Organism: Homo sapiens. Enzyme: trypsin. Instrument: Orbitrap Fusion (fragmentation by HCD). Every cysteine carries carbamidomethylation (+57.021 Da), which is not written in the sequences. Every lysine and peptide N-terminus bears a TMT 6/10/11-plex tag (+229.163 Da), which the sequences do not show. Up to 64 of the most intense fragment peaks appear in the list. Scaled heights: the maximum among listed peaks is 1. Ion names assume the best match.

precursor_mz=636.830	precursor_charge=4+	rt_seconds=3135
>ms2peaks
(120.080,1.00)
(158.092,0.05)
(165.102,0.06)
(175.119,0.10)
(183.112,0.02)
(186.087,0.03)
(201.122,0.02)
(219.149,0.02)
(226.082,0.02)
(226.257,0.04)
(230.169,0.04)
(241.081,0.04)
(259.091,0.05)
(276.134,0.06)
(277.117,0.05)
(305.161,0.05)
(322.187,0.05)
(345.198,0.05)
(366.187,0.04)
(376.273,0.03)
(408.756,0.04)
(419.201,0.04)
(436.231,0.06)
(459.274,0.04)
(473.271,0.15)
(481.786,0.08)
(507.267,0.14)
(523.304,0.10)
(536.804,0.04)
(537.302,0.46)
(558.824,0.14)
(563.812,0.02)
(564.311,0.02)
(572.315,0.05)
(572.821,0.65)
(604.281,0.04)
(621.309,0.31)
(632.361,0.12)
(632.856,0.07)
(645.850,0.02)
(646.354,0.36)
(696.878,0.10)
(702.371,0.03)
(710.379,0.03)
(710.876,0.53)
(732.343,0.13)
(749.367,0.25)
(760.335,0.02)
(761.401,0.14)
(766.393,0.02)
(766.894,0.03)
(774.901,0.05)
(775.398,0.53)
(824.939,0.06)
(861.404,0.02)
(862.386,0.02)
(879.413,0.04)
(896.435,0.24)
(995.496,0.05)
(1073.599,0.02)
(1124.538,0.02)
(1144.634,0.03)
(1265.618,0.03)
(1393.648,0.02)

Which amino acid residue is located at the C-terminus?
Arginine, symbol R.

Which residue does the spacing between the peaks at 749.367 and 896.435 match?
The residue matching the gap of 147.068 is phenylalanine (F), residue mass 147.068.

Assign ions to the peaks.
120.080 imm(F)
572.821 b(6)(2+)
775.398 b(9)(2+)
710.876 b(8)(2+)
537.302 b(5)(2+)
646.354 b(7)(2+)
621.309 y(5)
749.367 y(6)
896.435 y(7)
473.271 b(4)(2+)
507.267 y(4)
732.343 y(6)-NH3
175.119 y(1)
276.134 internal FQ
436.231 y(3)
824.939 b(10)(2+)
158.092 y(1)-NH3
322.187 y(2)
277.117 internal FE
305.161 y(2)-NH3
345.198 b(1)
995.496 y(8)
259.091 internal EE
230.169 intact tag
419.201 y(3)-NH3
408.756 b(3)(2+)
604.281 y(5)-NH3
879.413 y(7)-NH3
241.081 internal EE-H2O
186.087 internal NA
1144.634 b(6)
766.894 b(9)-H2O(2+) M+1
766.393 b(9)-H2O(2+)
564.311 b(6)-NH3(2+)
1124.538 y(9)
1073.599 b(5)
563.812 b(6)-H2O(2+)

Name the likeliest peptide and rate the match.
DKNEQAFEEVFQNANFR (good)